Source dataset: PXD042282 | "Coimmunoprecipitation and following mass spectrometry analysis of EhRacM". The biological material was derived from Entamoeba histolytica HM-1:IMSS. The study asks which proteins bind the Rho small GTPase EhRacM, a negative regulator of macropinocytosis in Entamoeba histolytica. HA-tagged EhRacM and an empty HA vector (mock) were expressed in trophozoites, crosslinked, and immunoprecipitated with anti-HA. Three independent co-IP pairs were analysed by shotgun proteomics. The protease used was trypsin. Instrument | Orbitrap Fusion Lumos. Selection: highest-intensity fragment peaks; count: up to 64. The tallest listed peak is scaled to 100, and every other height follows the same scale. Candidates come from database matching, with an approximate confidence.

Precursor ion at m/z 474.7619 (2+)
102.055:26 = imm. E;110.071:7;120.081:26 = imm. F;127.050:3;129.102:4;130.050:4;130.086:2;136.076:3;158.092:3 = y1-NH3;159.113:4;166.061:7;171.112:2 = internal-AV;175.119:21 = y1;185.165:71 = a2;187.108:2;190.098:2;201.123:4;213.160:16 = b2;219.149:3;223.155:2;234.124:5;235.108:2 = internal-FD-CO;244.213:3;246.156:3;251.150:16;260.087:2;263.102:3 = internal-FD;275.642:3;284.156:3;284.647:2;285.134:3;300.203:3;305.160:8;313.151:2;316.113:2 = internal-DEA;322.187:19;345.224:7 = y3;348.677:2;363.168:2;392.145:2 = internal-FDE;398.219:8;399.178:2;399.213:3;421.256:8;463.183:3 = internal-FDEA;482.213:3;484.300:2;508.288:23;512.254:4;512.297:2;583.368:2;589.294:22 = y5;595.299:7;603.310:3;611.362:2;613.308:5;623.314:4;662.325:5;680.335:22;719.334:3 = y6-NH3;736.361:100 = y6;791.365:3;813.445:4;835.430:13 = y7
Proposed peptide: LVFDEAVR (0.99)
Modifications: none; Observed mass: 947.509 Da; Stretches of unproven order: D4-E5, A6-V7
Likely also present: IHFNTEGDSVFR (3+, m/z 474.57): b2 251.150, y2 322.187, b3 398.219, y3 421.256, y4 508.288, b5 613.308, y5 623.314, y6 680.335